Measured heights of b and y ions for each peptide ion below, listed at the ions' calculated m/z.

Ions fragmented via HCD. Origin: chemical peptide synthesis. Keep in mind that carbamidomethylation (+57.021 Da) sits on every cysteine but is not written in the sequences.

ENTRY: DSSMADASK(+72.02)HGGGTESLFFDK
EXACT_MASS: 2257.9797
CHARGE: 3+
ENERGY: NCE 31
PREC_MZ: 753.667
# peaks
147.113 603 y1
203.066 542 b2
262.140 780 y2
290.098 687 b3
409.208 518 y3
421.139 60 b4
443.221 79 y7++
492.176 68 b5
556.277 379 y4
579.277 181 y11++
580.238 55 b11++
607.203 7 b6
637.259 129 b13++
647.807 695 y12++
669.361 34 y5
747.865 39 y13++
756.393 169 y6
791.381 167 y14++
795.820 18 b16++
826.899 524 y15++
884.413 999 y16++
919.931 798 y17++
985.452 468 y18++
986.483 160 y8
999.431 49 b19++
1028.968 210 y19++
1043.504 53 y9
1072.484 33 y20++
1100.526 78 y10
1157.547 426 y11
1294.606 283 y12
1581.754 57 y14
END

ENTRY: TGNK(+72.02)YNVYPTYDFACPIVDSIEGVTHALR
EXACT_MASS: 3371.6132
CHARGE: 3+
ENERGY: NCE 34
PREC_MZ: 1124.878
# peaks
159.076 95 b2
175.119 692 y1
273.119 102 b3
288.203 182 y2
359.240 159 y3
473.235 220 b4
753.437 389 y7
753.917 114 y14++
849.410 172 b7
882.479 389 y8
1012.473 216 b8
1082.595 401 y10
1197.622 768 y11
1296.691 363 y12
1409.775 132 y13
1506.828 999 y14
END

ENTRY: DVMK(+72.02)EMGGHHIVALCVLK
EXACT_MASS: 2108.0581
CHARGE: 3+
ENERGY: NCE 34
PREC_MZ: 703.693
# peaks
147.113 781 y1
215.103 999 b2
260.197 587 y2
346.143 152 b3
359.265 171 y3
546.259 93 b4
623.858 110 y11++
652.369 73 y12++
703.831 152 b12++
739.350 91 b13++
1246.709 83 y11
END

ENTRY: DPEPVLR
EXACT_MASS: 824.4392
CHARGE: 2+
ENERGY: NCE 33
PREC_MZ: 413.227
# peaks
175.119 346 y1
213.087 201 b2
242.666 52 y4++
288.203 91 y2
342.130 51 b3
355.713 16 y6++
387.271 66 y3
484.324 999 y4
613.367 173 y5
710.420 15 y6
END

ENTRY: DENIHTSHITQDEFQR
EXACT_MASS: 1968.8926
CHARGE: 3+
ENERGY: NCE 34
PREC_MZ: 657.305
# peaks
175.119 487 y1
245.077 316 b2
290.148 286 y4++
303.178 36 y2
359.120 298 b3
450.246 105 y3
462.215 34 y7++
467.704 154 b8++
574.770 40 b10++
579.289 293 y4
587.286 76 y9++
609.263 83 b5
681.326 82 y11++
694.315 339 y5
696.313 34 b12++
710.310 66 b6
749.855 258 y12++
797.342 86 b7
822.374 360 y6
863.419 30 y14++
923.422 999 y7
934.401 329 b8
1036.506 234 y8
1173.565 50 y9
1260.597 135 y10
1361.644 86 y11
END